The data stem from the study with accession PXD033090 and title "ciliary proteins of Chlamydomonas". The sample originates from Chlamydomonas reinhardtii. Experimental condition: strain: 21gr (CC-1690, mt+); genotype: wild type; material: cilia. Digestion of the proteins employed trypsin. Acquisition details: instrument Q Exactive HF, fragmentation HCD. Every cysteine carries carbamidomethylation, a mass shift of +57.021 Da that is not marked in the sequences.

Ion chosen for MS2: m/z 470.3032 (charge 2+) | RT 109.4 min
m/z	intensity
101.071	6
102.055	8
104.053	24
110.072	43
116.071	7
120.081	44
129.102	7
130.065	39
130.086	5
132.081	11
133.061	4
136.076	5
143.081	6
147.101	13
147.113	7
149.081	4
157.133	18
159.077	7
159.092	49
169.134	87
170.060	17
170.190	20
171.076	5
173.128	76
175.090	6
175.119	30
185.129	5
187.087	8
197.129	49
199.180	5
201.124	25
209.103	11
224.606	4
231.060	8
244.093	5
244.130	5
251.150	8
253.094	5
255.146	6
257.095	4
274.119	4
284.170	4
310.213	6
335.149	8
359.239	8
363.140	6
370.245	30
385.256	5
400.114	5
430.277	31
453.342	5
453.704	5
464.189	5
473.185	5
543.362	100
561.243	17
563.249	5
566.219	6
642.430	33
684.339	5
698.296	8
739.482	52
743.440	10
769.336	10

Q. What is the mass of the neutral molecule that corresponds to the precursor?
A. Applying (m/z − 1.00728) × 2 yields 938.592 Da.

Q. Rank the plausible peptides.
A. SLPVLAALR - very strong

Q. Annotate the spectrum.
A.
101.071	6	unknown
102.055	8	unknown
104.053	24	unknown
110.072	43	unknown
116.071	7	unknown
120.081	44	unknown
129.102	7	unknown
130.065	39	unknown
130.086	5	unknown
132.081	11	unknown
133.061	4	unknown
136.076	5	unknown
143.081	6	unknown
147.101	13	unknown
147.113	7	unknown
149.081	4	unknown
157.133	18	unknown
159.077	7	unknown
159.092	49	unknown
169.134	87	unknown
170.060	17	unknown
170.190	20	unknown
171.076	5	unknown
173.128	76	a2
175.090	6	unknown
175.119	30	y1
185.129	5	unknown
187.087	8	unknown
197.129	49	unknown
199.180	5	unknown
201.124	25	b2
209.103	11	unknown
224.606	4	unknown
231.060	8	unknown
244.093	5	unknown
244.130	5	unknown
251.150	8	unknown
253.094	5	unknown
255.146	6	unknown
257.095	4	unknown
274.119	4	unknown
284.170	4	unknown
310.213	6	internal LPV
335.149	8	unknown
359.239	8	y3
363.140	6	unknown
370.245	30	y7++
385.256	5	unknown
400.114	5	unknown
430.277	31	y4
453.342	5	unknown
453.704	5	unknown
464.189	5	unknown
473.185	5	unknown
543.362	100	y5
561.243	17	unknown
563.249	5	unknown
566.219	6	unknown
642.430	33	y6
684.339	5	unknown
698.296	8	unknown
739.482	52	y7
743.440	10	unknown
769.336	10	unknown

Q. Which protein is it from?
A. Flagellar associated protein (CHLRE_14g614850v5, A0A2K3CXH6), residues 267 to 275.

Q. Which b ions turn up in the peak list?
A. b2.